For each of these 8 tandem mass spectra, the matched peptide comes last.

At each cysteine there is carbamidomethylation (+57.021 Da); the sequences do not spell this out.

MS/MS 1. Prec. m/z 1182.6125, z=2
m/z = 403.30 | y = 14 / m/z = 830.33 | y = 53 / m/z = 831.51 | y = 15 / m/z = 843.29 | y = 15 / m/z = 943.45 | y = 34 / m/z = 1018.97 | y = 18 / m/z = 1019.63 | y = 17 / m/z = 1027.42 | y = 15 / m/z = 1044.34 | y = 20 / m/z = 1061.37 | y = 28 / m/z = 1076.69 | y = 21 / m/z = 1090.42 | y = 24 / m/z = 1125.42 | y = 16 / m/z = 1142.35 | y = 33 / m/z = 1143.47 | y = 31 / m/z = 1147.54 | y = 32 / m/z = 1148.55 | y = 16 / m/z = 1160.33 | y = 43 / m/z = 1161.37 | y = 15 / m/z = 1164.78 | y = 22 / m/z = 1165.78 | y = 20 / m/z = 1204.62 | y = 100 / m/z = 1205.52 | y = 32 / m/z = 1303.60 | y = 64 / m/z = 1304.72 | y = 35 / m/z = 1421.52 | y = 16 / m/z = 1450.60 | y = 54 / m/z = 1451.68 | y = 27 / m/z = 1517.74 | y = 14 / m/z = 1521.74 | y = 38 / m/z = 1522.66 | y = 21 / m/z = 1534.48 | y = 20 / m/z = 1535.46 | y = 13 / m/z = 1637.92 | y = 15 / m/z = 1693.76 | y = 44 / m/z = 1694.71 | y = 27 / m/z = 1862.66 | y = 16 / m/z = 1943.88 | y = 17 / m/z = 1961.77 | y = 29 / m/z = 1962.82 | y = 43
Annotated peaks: y3 = 403.30; y7 = 830.33; y8 = 943.45; y9 = 1090.42; y10 = 1147.54; y11 = 1204.62; y12 = 1303.60; y13 = 1450.60; y14 = 1521.74; y16 = 1693.76; y20^2+ = 1018.97; y21^2+ = 1076.69; b9 = 843.29; b11 = 1061.37; b12 = 1160.33; b15 = 1421.52; b16 = 1534.48; b19 = 1862.66; b20 = 1961.77; b11-NH3 = 1044.34; b12-H2O = 1142.35; b16-NH3 = 1517.74; b20-H2O = 1943.88; y7 13C = 831.51; y10 13C = 1148.55; b12 13C = 1161.37; y11 13C = 1205.52; y12 13C = 1304.72; y13 13C = 1451.68; y14 13C = 1522.66; b16 13C = 1535.46; y16 13C = 1694.71; b20 13C = 1962.82
Possible sequences:
  LVDTNGAGDAFVGGFLSQLVQQK 0.99
Mods: none; Monoisotopic mass: 2363.2121 Da; Observed mass: 2363.210 Da

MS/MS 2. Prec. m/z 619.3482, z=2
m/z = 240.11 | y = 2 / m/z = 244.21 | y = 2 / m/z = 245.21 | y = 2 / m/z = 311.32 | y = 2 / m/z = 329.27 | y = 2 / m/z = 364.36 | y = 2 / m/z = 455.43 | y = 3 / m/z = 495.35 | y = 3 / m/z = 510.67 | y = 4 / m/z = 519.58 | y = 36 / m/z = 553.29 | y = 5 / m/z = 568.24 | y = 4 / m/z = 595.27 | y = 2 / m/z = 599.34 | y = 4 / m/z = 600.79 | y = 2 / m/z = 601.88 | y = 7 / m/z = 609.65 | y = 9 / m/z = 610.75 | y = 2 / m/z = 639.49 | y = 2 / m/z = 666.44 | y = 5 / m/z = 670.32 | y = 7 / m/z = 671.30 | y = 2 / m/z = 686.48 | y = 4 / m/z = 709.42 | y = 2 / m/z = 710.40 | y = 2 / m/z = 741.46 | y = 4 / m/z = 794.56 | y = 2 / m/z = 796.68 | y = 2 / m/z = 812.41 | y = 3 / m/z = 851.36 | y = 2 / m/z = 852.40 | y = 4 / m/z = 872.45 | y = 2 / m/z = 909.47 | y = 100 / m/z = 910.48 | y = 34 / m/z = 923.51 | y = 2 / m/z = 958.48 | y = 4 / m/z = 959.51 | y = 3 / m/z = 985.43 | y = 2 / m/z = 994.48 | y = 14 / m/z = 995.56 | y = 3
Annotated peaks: y2 = 244.21; y7 = 599.34; y8 = 670.32; y9 = 741.46; y10 = 812.41; y11 = 909.47; y11^2+ = 455.43; y12^2+ = 519.58; b6 = 568.24; b10 = 852.40; b11 = 923.51; b12 = 994.48; y8 13C = 671.30; y11 13C = 910.48; b12 13C = 995.56
Possible sequences:
  AEKPAAAAAAAAPK 0.99
Mods: none; Monoisotopic mass: 1236.6826 Da; Observed mass: 1236.682 Da

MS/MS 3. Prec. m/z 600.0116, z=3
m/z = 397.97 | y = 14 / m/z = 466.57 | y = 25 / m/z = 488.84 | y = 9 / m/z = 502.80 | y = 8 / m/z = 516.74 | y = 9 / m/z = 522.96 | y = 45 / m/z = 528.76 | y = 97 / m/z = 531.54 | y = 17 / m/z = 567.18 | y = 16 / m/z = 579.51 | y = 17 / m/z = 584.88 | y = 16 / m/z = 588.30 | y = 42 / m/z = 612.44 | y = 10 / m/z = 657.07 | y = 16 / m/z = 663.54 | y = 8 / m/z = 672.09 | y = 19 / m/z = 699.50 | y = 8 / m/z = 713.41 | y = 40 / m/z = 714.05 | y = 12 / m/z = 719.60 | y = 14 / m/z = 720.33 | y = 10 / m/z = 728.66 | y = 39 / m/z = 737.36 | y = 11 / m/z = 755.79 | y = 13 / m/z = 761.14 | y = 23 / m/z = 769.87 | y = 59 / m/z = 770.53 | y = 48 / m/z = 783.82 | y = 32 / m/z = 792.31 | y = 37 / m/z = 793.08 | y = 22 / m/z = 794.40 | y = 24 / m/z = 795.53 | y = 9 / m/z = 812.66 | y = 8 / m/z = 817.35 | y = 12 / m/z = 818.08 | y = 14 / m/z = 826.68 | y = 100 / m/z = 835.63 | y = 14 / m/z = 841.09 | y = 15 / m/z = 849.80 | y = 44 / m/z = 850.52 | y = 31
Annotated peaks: y6 = 737.36; y7 = 794.40; y7^2+ = 397.97; y8^2+ = 466.57; y9^2+ = 516.74; y12^2+ = 672.09; y13^2+ = 728.66; y14^2+ = 792.31; y14^3+ = 528.76; y15^2+ = 849.80; b5 = 612.44; b9^2+ = 502.80; b10^2+ = 531.54; b12^2+ = 657.07; b13^2+ = 713.41; b14^2+ = 769.87; b15^2+ = 826.68; y7 13C = 795.53
Possible sequences:
  VDQLRPGTHGHNLLLK 0.99
Mods: none; Monoisotopic mass: 1797.0009 Da; Observed mass: 1797.013 Da

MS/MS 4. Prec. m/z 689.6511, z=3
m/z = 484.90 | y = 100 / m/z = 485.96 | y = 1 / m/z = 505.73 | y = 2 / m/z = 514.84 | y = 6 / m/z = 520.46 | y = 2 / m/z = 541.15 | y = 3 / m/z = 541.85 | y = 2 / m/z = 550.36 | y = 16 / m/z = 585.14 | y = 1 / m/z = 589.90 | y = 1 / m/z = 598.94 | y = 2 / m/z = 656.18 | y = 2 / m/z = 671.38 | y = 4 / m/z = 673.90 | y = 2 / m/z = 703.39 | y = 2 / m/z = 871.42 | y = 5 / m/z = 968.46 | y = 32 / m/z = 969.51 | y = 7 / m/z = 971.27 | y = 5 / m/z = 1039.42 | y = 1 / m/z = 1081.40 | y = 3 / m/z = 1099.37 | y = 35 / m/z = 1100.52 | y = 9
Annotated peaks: y9 = 871.42; y10 = 968.46; y10^2+ = 484.90; y11 = 1039.42; y11^2+ = 520.46; b5 = 541.15; b10^2+ = 514.84; b11 = 1099.37; b11^2+ = 550.36; b11-H2O = 1081.40; b11 13C = 1100.52
Possible sequences:
  EDAKPAESEAAPPAPSEGGEK 0.90
Mods: none; Monoisotopic mass: 2065.9440 Da; Observed mass: 2065.931 Da

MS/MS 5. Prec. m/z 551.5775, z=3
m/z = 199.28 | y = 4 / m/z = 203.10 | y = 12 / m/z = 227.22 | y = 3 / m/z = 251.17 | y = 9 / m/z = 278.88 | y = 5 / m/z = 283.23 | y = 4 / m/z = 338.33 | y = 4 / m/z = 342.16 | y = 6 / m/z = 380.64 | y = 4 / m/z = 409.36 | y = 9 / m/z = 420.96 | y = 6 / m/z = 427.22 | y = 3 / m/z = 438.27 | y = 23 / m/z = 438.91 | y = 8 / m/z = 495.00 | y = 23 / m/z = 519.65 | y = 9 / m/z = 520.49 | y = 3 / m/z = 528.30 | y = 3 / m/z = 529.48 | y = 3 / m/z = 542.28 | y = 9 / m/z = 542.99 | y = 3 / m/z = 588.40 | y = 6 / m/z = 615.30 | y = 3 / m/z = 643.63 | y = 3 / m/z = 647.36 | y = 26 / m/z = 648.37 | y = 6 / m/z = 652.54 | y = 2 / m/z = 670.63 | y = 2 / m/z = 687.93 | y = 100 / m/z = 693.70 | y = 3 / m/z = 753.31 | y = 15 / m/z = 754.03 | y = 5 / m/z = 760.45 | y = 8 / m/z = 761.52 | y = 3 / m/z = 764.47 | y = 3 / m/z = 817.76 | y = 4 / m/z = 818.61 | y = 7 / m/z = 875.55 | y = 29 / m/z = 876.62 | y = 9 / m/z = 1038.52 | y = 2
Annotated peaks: y9 = 1038.52; y9^2+ = 519.65; y10^2+ = 588.40; y12^2+ = 687.93; y13^2+ = 753.31; b5 = 615.30; a2 = 251.17
Possible sequences:
  FMAQHPEMDFSNAK 0.98
Mods: none; Monoisotopic mass: 1651.7123 Da; Observed mass: 1651.711 Da

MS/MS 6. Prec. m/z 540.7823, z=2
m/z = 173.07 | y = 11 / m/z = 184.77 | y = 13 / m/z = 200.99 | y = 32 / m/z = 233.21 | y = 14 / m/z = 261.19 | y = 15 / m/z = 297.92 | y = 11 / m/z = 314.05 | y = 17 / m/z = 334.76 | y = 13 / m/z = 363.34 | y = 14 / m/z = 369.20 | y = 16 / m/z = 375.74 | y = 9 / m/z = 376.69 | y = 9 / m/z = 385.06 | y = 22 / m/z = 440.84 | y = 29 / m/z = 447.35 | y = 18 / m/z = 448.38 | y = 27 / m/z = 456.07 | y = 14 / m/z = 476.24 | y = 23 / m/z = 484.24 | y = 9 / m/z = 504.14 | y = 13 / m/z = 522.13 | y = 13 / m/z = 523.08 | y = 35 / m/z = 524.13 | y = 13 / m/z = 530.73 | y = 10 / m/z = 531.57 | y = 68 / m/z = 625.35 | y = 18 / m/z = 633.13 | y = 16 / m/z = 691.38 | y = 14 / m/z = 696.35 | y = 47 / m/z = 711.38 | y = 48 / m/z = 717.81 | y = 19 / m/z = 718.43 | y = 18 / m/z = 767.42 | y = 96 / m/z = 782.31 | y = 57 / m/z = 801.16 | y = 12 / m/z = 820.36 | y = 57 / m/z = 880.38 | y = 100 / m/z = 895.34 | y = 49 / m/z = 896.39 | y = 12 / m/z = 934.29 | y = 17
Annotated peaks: y5 = 625.35; y6 = 696.35; y7 = 767.42; y8 = 880.38; y8^2+ = 440.84; b2 = 200.99; b3 = 314.05; b4 = 385.06; b5 = 456.07; b9 = 934.29; a2 = 173.07; parent-H2O^2+ = 531.57
Possible sequences:
  AEIAADSLYK 0.90
Mods: none; Monoisotopic mass: 1079.5499 Da; Observed mass: 1079.550 Da

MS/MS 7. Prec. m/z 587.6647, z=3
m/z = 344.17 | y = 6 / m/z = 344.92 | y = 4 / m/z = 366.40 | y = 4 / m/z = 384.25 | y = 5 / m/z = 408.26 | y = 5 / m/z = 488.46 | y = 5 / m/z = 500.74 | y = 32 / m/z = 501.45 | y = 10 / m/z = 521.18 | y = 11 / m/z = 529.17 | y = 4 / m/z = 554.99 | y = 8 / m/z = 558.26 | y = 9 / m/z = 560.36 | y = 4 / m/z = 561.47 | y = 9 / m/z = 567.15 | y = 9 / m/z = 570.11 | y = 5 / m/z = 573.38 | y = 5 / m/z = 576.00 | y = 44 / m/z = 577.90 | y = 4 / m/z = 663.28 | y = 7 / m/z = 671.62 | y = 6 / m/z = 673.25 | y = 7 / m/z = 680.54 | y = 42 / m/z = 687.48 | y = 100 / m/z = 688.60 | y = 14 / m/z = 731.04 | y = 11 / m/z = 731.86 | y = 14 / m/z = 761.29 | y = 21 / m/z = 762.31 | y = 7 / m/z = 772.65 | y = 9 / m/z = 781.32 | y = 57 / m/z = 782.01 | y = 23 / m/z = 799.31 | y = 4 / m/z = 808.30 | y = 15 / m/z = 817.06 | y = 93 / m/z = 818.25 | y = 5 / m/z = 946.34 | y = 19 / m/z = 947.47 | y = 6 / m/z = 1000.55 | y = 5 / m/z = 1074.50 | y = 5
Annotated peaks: y7 = 687.48; y7^2+ = 344.17; y8^2+ = 408.26; y10 = 1000.55; y10^2+ = 500.74; y11^2+ = 558.26; y13^2+ = 680.54; y14^2+ = 731.04; y15^2+ = 781.32; y15^3+ = 521.18; y16^2+ = 817.06; b7 = 761.29; b9 = 946.34; b10 = 1074.50; b4-H2O = 384.25; y15-H2O^2+ or y15-NH3^2+ = 772.65; y16-NH3^2+ or y16-H2O^2+ = 808.30; y7 13C = 688.60; b7 13C = 762.31; b9 13C = 947.47
Possible sequences:
  KATTPFDGQKPGTSGLR 0.99
Mods: none; Monoisotopic mass: 1759.9217 Da; Observed mass: 1759.972 Da

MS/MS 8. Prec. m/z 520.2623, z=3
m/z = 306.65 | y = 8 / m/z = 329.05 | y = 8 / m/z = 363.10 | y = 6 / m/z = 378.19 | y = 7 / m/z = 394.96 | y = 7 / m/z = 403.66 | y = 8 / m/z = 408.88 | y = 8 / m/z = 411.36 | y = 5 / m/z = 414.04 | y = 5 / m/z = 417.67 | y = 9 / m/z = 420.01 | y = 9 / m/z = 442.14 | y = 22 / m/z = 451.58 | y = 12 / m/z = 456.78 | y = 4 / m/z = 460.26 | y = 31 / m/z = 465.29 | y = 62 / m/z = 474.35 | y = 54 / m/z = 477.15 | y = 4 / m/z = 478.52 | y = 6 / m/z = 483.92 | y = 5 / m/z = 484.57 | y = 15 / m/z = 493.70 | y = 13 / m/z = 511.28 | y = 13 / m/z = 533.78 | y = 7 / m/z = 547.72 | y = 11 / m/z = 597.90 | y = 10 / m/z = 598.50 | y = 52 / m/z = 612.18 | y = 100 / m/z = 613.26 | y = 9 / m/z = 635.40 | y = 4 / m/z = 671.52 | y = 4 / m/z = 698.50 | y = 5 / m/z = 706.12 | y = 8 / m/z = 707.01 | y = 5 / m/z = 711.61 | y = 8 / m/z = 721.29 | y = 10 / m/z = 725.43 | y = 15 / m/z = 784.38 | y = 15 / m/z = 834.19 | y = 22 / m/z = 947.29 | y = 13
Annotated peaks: y3 = 378.19; y4 = 465.29; y5 = 612.18; y5^2+ = 306.65; y6 = 725.43; y6^2+ = 363.10; y7^2+ = 420.01; y8^2+ = 477.15; b6 = 721.29; b7 = 834.19; b7^2+ = 417.67; b8 = 947.29; b8^2+ = 474.35; b9^2+ = 547.72; b11^2+ = 671.52; y5 13C = 613.26
Possible sequences:
  YNRDGDLLFSCAK 0.99
Mods: only the fixed ones; Monoisotopic mass: 1557.7246 Da; Observed mass: 1557.765 Da

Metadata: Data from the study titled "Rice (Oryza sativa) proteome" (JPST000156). The specimen is from Oryza sativa. Protein cleavage by trypsin. MS instrument: LTQ Orbitrap. MS2 resolution: low (0.5 m/z tolerance).